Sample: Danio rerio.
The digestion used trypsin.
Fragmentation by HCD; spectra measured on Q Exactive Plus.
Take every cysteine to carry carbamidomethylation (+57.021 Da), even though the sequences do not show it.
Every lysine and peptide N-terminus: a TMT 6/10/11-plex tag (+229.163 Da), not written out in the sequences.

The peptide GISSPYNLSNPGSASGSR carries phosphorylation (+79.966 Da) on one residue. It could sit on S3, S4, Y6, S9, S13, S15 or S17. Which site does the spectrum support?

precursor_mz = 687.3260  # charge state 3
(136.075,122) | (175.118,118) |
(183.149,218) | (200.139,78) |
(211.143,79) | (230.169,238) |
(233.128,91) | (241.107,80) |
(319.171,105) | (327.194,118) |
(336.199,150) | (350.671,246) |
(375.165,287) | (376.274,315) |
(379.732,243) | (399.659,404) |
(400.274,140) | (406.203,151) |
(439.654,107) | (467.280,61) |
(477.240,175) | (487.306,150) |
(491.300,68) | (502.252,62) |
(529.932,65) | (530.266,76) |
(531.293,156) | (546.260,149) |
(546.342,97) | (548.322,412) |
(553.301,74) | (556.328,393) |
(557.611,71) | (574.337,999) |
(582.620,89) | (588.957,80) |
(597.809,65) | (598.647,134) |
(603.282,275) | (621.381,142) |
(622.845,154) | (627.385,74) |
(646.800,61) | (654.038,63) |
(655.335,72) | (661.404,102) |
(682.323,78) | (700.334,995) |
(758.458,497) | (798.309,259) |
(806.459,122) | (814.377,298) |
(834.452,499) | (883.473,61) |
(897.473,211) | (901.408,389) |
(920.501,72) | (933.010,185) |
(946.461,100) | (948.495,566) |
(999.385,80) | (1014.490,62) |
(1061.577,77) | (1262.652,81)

The ions y4 at 406.203 and y5 at 477.240 fit S13 and not S15. Take y8^2 at 399.659, y8 at 798.309 and b10 at 1262.652: this evidence fits S13 and not S9. Agreement with y3 at 319.171, y4 at 406.203 and y5 at 477.240 is found for S13 but not for S17. Position of the modification: S13. Written out: GISSPYNLSNPGS(+79.97)ASGSR.

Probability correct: 99%
Fragment ions: Y immonium at 136.075, y1 at 175.118, intact tag at 230.169, y3 at 319.171, y8-H3PO4^2 at 350.671, int. PYN at 375.165, y8^2 at 399.659, b2 at 400.274, y4 at 406.203, y5 at 477.240, b3 at 487.306, y6-H3PO4 at 546.260, a4 at 546.342, b4-H2O at 556.328, b4 at 574.337, y7-H3PO4 at 603.282, y8-H3PO4 at 700.334, y8 at 798.309, a6 at 806.459, y9-H3PO4 at 814.377, b6 at 834.452, y10-H3PO4 at 901.408, a7 at 920.501, b7 at 948.495, y10 at 999.385, y11-H3PO4 at 1014.490, b8 at 1061.577, b10 at 1262.652